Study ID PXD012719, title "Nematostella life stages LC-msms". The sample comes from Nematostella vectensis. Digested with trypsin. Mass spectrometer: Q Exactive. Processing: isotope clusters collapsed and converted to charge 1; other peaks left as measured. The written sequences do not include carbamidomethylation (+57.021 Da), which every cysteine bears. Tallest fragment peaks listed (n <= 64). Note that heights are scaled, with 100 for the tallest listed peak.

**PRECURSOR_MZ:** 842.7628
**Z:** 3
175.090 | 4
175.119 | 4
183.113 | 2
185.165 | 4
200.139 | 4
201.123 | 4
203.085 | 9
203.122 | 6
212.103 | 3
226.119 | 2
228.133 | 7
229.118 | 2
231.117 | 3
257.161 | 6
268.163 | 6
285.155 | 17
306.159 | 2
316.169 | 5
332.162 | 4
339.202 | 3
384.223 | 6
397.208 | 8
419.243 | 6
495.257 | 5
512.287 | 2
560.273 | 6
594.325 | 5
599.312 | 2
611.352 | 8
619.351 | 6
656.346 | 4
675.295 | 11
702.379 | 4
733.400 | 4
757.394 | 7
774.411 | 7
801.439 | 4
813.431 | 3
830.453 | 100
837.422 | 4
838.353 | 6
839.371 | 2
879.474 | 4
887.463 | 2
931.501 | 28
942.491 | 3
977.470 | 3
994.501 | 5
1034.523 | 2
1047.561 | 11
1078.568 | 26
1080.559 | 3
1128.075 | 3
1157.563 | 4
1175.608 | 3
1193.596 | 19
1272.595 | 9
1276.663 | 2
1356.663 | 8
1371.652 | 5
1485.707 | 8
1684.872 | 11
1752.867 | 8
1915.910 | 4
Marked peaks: y1+ 175.119, y2+ 306.159, y3+ 419.243, y5+ 619.351, y6+ 733.400, y7+ 830.453, y8+ 931.501, y9+ 1078.568, y10+ 1193.596, y11+ 1356.663, y12+ 1485.707, y15+ 1752.867, y16+ 1915.910, b3+ 285.155, b4+ 384.223, b5+ 512.287, b6+ 611.352, b7+ 774.411, b9+ 942.491, y7-NH3+ 813.431, b5-NH3+ 495.257, b6-NH3+ 594.325, b7-NH3+ 757.394, a3+ 257.161, internal TV-H2O 183.113, internal NI-CO 200.139, internal TV 201.123, internal PN 212.103, internal NI 228.133, internal VE 229.118, internal PAV 268.163, internal YPA 332.162, internal PAVE 397.208, internal PAVEY 560.273, internal PNTVLM 656.346, internal PAVEYD 675.295
Likeliest peptide: GNIVQVYPAVEYDFTPNTVLMR [near certain, 99%]
Molecular formula: C115H176N28O34S | Precursor mass error: +1.6 ppm | Explained intensity: 74% | Cleavages seen: 17 of 21 | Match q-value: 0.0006 | From protein: Protein DD3-3 (NEMVEDRAFT_v1g190366, A7SJ97) | Neutral mass: 2525.267 Da | Order taken from the database: G1-I3, P8-A9, T18-V19